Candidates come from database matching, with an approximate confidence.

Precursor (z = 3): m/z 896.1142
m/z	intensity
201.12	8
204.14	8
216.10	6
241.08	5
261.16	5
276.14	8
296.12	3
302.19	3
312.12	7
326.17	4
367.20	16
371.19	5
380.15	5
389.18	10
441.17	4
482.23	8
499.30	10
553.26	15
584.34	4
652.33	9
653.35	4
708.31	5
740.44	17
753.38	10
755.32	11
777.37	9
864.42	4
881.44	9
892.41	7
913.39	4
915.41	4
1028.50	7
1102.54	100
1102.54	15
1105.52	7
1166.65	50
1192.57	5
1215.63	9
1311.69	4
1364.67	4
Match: SSDEYFALLQGFILPLDGTTQENK
Confidence: 90%
Formula: C121H184N28O41
Monoisotopic mass: 2685.3174 Da
Precursor error: +1.3 ppm
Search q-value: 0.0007
Protein: BRO1 domain-containing protein BROX (brox, A3KQV2)
Location: 60-83
Organism: Danio rerio
Annotated peaks: y2 at 261.16, int PLD at 326.17, y7(2+) at 389.18, y7 at 777.37, y8 at 892.41, b8 at 913.39, y10 at 1102.54, y11 at 1215.63, y12-NH3 at 1311.69

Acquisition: The sample was sourced from Danio rerio. The proteins were cleaved with trypsin. Acquired on Q Exactive HF. The peak lists were processed by MaxQuant, which moves fragments of known charge to their 1+ m/z.